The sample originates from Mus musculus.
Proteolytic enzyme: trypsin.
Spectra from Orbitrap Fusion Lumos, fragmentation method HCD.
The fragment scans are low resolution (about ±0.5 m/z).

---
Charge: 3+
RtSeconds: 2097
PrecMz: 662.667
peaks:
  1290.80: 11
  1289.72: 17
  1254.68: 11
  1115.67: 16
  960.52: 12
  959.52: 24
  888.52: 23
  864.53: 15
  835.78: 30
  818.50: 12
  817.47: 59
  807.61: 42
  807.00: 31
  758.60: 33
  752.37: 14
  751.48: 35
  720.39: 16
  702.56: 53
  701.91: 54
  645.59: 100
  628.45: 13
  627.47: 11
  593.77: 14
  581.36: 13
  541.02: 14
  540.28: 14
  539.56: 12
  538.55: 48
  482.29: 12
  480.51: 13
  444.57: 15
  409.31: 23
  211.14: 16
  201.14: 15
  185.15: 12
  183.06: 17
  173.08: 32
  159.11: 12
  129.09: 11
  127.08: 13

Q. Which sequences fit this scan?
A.
1) GDSGGPLLCAGVAHGIVSYGR (prob. 99%)

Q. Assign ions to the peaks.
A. 159.11: b(4)++, 173.08: b(2), 480.51: y(9)++, 482.29: y(4), 538.55: y(16)+++, 541.02: b(13)-H2O++, 581.36: y(5), 593.77: y(12)++, 645.59: y(13)++, 701.91: y(14)++, 751.48: y(7), 752.37: y(7) M+1, 758.60: y(15)++, 807.00: y(16)++, 835.78: y(17)++, 888.52: y(8), 959.52: y(9), 960.52: y(9) M+1, 1115.67: y(11), 1289.72: y(13), 1290.80: y(13) M+1

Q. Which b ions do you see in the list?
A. b2 and b4.

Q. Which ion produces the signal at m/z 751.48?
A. The m/z 751.48 peak is y(7), meaning the last 7 residues (GIVSYGR), charge 1+.